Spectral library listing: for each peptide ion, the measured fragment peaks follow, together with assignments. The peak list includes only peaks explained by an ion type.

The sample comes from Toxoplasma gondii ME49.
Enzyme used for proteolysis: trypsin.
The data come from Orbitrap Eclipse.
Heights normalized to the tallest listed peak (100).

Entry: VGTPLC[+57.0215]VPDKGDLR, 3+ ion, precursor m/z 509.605
129.102, int 17 = a2+
157.097, int 15 = b2+
159.077, int 6 = internal GT
175.119, int 10 = y1+
183.149, int 20 = internal PL-CO
201.123, int 44 = internal DL-CO
211.144, int 9 = internal PL
229.118, int 11 = internal DL
258.145, int 9 = b3+
274.122, int 7 = internal LC[+57.0215]
288.204, int 82 = y2+
371.175, int 28 = internal PLC[+57.0215]
400.717, int 13 = y7++
423.893, int 29 = y11+++
450.253, int 6 = y8++
460.251, int 12 = y4+
470.244, int 11 = internal PLC[+57.0215]V
513.234, int 11 = internal PDKGD
530.266, int 18 = y9++
586.810, int 25 = y10++
588.347, int 29 = y5+
610.303, int 10 = b6-H2O+
635.339, int 61 = y11++
703.370, int 9 = y6+
714.371, int 6 = y13++
800.426, int 100 = y7+
899.495, int 21 = y8+
1059.525, int 37 = y9+
1172.602, int 10 = y10+
Confidence: 0.99

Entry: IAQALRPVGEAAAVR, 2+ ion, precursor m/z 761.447
101.070, int 7 = Imm-Q
157.133, int 6 = a2+
158.092, int 5 = y1-NH3+
171.112, int 4 = internal AV
175.118, int 51 = y1+
185.128, int 7 = b2+
200.103, int 6 = internal AQ
257.161, int 9 = y2-NH3+
271.140, int 5 = internal AQA
313.187, int 17 = b3+
328.198, int 4 = y3-NH3+
384.223, int 12 = b4+
487.300, int 22 = y5+
518.301, int 6 = b10++
553.820, int 15 = b11++
589.338, int 11 = b12++
605.357, int 6 = y12++
625.416, int 4 = a6+
653.410, int 21 = b6+
669.393, int 7 = y13++
673.367, int 9 = y7+
752.440, int 15 = p-H2O++
752.935, int 18 = p-NH3++
772.426, int 5 = y8+
869.486, int 100 = y9+
1008.558, int 22 = y10-NH3+
1035.595, int 29 = b10+
1106.633, int 8 = b11+
1121.648, int 15 = y11-NH3+
1149.677, int 10 = a12+
1177.660, int 12 = b12+
1192.683, int 20 = y12-NH3+
1220.715, int 15 = a13+
1248.711, int 28 = b13+
1319.785, int 31 = a14+
1320.750, int 6 = y13-NH3+
1347.781, int 30 = b14+
Confidence: 0.99

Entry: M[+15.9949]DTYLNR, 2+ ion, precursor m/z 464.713
86.096, int 50 = Imm-L/I
88.039, int 12 = Imm-D
104.052, int 14 = Imm-M
136.075, int 60 = Imm-Y
175.119, int 54 = y1+
199.071, int 27 = b2-CH4SO+
263.069, int 45 = b2+
272.134, int 18 = y2-NH3+
289.162, int 36 = y2+
385.217, int 10 = y3-NH3+
402.246, int 73 = y3+
432.715, int 31 = p-CH4SO++
565.309, int 100 = y4+
648.345, int 19 = y5-H2O+
666.357, int 84 = y5+
763.373, int 11 = y6-H2O+
781.384, int 49 = y6+
Confidence: 0.99

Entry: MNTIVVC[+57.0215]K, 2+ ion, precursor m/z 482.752
84.081, int 43 = Imm-K-NH3
86.096, int 100 = Imm-L/I
87.055, int 12 = Imm-N
104.052, int 73 = Imm-M
129.102, int 53 = y1-H2O+
130.086, int 30 = y1-NH3+
133.043, int 12 = Imm-C(cam)
147.113, int 24 = y1+
218.096, int 13 = a2+
246.091, int 29 = b2+
307.144, int 67 = y2+
347.138, int 19 = b3+
406.213, int 45 = y3+
505.283, int 47 = y4+
618.364, int 29 = y5+
719.411, int 48 = y6+
833.448, int 22 = y7+
Confidence: 0.99